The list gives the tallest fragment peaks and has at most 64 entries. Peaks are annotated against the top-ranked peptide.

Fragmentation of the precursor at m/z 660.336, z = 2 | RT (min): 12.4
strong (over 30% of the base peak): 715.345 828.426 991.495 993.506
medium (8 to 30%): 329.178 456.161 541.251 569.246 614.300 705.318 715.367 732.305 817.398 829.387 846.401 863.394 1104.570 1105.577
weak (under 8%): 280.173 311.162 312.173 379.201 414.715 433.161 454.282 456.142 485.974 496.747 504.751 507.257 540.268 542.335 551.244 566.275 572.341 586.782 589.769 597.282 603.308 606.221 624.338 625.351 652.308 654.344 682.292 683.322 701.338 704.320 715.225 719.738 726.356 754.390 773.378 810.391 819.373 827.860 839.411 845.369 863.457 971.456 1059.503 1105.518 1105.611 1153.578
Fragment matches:
- y4, 614.300
- y5 +T, 715.345
- y6 +I, 828.426
- y6++, 414.715
- y7 +Y, 991.495
- y8 +L, 1104.570
- y9++ +T, 603.308
- b3 +NTL, 329.178
- y4-NH3, 597.282
- b3-H2O, 311.162
- internal-TC[Carbamidomethyl]H[Carbamidomethyl], 456.161
- internal-ITC[Carbamidomethyl]H[Carbamidomethyl], 569.246
Likeliest peptide: NTLYITC[Carbamidomethyl]H[Carbamidomethyl]LK (prob. 0.70) / anything else (prob. 0.30)

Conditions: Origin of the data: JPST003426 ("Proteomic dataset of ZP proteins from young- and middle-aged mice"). Species of origin: Mus musculus. Recorded for this sample: material: zona pellucida from MII oocytes. Digestion enzyme: trypsin.